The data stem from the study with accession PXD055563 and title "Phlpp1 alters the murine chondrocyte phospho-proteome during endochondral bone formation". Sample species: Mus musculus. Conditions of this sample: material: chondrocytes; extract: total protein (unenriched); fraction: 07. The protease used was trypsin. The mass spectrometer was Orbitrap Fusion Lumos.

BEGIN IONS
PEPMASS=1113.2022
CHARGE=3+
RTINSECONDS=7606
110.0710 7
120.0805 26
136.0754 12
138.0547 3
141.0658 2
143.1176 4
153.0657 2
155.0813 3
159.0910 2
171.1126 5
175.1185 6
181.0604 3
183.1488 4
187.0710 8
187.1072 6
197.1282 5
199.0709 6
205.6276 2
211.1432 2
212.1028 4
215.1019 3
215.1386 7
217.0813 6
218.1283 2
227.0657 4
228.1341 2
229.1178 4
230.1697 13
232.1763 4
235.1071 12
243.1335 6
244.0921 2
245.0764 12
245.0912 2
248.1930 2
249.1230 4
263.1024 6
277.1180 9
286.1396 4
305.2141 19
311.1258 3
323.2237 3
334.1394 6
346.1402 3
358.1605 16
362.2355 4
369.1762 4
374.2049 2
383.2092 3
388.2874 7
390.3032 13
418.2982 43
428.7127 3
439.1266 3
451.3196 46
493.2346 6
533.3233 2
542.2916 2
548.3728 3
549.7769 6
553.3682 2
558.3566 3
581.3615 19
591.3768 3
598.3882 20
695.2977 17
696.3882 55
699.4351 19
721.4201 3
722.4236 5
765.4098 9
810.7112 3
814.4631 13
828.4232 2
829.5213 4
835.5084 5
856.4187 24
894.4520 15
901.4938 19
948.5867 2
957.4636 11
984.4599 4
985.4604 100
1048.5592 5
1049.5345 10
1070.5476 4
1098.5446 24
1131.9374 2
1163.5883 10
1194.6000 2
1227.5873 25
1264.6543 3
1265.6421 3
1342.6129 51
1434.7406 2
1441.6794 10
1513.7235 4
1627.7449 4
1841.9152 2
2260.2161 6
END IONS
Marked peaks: [(451.3196, "y1"), (598.3882, "y2"), (699.4351, "y3"), (814.4631, "y4"), (901.4938, "y5"), (1048.5592, "y6"), (1163.5883, "y7"), (1434.7406, "y10"), (418.2982, "b1"), (581.3615, "b2"), (696.3882, "b3"), (856.4187, "b4"), (985.4604, "b5"), (1098.5446, "b6"), (1227.5873, "b7"), (1342.6129, "b8"), (1441.6794, "b9"), (1627.7449, "b11"), (390.3032, "a1"), (553.3682, "a2"), (828.4232, "a4"), (957.4636, "a5"), (1070.5476, "a6"), (143.1176, "int. VA-28"), (171.1126, "int. VA"), (187.0710, "int. AD"), (187.1072, "int. DV-28"), (197.1282, "int. LT-18"), (199.0709, "int. TD-18"), (215.1019, "int. DV"), (215.1386, "int. LT"), (217.0813, "int. TD"), (227.0657, "int. ED-18"), (235.1071, "int. FS"), (243.1335, "int. EL"), (245.0764, "int. ED"), (249.1230, "int. TF"), (263.1024, "int. DF"), (277.1180, "int. FE"), (286.1396, "int. DVA"), (334.1394, "int. ADF"), (358.1605, "int. LED"), (439.1266, "int. YDC[Carbamidomethyl]"), (120.0805, "imm. F"), (136.0754, "imm. Y"), (305.2141, "intact tag")]
What it could be: {"[TMTpro]-IYDC[Carbamidomethyl]ELEDVADFEGLTDFSDTFK[TMTpro]": 0.99}
Theoretical neutral mass: 3336.5881 Da | Mass error: -1.0 ppm | Matched intensity: 76% | Taxon: Mus musculus | Observed mass: 3336.585 Da